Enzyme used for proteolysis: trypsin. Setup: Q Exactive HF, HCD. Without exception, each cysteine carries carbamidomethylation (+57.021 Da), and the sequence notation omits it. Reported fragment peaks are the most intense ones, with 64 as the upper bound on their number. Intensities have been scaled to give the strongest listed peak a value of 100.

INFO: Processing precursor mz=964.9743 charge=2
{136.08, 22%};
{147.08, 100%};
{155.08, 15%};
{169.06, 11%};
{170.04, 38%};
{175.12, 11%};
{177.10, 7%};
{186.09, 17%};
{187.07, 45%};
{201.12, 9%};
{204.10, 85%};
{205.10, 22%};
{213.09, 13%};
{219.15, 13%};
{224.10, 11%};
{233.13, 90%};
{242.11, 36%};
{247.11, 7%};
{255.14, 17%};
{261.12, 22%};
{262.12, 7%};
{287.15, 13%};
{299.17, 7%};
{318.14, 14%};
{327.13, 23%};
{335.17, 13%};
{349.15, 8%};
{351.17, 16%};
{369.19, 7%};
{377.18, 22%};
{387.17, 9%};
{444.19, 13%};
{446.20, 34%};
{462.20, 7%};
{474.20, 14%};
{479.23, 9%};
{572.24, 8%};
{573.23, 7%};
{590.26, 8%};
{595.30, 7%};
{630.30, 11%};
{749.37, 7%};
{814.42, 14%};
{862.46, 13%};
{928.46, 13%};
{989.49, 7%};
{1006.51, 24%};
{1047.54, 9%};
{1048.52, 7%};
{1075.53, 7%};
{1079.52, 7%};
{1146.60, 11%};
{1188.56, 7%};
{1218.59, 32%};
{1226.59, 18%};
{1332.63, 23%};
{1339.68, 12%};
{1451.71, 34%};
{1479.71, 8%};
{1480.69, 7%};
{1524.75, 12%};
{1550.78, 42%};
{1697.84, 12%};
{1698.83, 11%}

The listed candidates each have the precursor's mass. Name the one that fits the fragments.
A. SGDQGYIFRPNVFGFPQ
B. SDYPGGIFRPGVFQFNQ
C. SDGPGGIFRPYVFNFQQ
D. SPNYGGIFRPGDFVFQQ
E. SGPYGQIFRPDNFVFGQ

E fits best.

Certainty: 0.99
Fragment annotation: 136.08 = imm(Y); 147.08 = y1; 155.08 = GP internal; 177.10 = FG-CO internal; 186.09 = y2-H2O; 187.07 = y2-NH3; 204.10 = y2; 205.10 = FG internal; 213.09 = PD internal; 224.10 = b3-H2O; 233.13 = PY-CO internal; 242.11 = b3; 261.12 = PY internal; 262.12 = NF internal; 299.17 = GQI internal; 318.14 = GPY internal; 327.13 = PDN internal; 349.15 = YGQ internal; 351.17 = y3; 369.19 = RPD internal; 387.17 = b4-H2O; 444.19 = b5-H2O; 446.20 = PYGQ internal; 462.20 = b5; 474.20 = PDNF internal; 572.24 = b6-H2O; 573.23 = b6-NH3; 590.26 = b6; 989.49 = b9-NH3; 1006.51 = b9; 1079.52 = y9; 1218.59 = b11; 1226.59 = y10; 1332.63 = b12; 1339.68 = y11; 1451.71 = a13; 1479.71 = b13; 1524.75 = y13